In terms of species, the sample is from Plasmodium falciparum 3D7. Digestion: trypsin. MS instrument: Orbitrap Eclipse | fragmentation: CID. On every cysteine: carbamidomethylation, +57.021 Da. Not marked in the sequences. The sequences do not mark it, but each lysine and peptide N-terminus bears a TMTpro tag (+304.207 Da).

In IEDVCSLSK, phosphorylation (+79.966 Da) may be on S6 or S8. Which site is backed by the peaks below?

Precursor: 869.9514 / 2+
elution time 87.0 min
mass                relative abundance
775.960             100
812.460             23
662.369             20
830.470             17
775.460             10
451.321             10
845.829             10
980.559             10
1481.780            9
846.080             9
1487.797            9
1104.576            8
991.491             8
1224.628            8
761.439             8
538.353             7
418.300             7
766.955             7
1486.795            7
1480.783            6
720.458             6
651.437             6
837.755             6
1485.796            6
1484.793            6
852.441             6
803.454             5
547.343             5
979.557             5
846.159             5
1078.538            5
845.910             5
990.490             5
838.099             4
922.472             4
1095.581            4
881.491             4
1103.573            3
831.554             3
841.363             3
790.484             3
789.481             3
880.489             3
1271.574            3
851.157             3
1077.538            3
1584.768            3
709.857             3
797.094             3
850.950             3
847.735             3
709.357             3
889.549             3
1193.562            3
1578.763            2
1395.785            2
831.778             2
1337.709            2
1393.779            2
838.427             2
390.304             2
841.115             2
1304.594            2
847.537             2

ion(s): y2 at 538.353 and y3 at 651.437 | fits: S6 | does not fit: S8. The site is S6, that is, IEDVCS(ph)LSK.

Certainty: 0.99
Fragment ions: 662.369 (b3) | 451.321 (y1) | 761.439 (b4) | 538.353 (y2) | 418.300 (b1) | 720.458 (y4-H3PO4) | 651.437 (y3) | 547.343 (b2) | 979.557 (y6-H3PO4) | 990.490 (b6-H3PO4) | 1103.573 (b7-H3PO4) | 880.489 (y5-H3PO4) | 1077.538 (y6) | 390.304 (a1)